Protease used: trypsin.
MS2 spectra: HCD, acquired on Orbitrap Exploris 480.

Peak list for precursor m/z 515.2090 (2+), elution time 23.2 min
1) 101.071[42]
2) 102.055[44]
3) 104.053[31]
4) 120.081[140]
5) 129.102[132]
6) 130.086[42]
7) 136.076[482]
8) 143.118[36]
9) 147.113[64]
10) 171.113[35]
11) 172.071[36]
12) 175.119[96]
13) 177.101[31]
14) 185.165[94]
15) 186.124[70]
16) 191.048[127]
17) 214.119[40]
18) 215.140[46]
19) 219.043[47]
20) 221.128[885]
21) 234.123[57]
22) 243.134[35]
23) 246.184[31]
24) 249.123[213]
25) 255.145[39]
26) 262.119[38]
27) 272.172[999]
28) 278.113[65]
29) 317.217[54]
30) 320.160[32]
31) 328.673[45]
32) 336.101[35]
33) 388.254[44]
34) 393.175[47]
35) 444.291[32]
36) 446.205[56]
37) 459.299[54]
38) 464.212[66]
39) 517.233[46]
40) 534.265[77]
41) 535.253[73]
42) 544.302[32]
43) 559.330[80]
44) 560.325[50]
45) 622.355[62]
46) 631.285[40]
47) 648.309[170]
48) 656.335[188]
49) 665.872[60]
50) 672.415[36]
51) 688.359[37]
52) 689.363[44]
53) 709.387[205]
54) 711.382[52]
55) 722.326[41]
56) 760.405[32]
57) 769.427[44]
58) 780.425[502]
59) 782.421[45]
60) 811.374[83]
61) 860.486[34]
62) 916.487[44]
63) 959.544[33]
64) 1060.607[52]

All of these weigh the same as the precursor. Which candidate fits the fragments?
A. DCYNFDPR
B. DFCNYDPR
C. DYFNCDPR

A fits best. How many b and y ions match? 6 for A, 2 for B and 2 for C.

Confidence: 99%
Matched peaks: y(1) = 175.119, y(2) = 272.172, y(4) = 534.265, y(5) = 648.309, y(6) = 811.374, b(2) = 219.043, y(2)-NH3 = 255.145, y(5)-NH3 = 631.285, a(2) = 191.048, Imm-F = 120.081, Imm-Y = 136.076